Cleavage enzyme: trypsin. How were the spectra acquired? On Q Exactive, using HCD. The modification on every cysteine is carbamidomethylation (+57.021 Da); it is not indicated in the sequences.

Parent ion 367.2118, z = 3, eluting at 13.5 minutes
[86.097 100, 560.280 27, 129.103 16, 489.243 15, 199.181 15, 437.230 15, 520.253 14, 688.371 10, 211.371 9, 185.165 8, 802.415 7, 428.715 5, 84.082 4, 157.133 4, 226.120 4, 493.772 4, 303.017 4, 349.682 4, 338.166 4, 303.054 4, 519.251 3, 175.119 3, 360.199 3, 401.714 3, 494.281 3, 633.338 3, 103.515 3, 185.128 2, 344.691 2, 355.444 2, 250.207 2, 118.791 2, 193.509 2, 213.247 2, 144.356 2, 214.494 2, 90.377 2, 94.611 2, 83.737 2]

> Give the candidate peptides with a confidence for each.
ILANKAENAR, 99%

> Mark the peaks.
immonium K-NH3 (84.082) | immonium L/I (86.097) | LA-CO internal (157.133) | y1+ (175.119) | LA internal (185.128) | a2+ (199.181) | y6++ (344.691) | y3+ (360.199) | y7++ (401.714) | y8-NH3++ (428.715) | y8++ (437.230) | y4+ (489.243) | y9++ (493.772) | y5+ (560.280) | y6+ (688.371) | y7+ (802.415)

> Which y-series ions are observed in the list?
y1, y3, y4, y5, y6, y7, y8 and y9.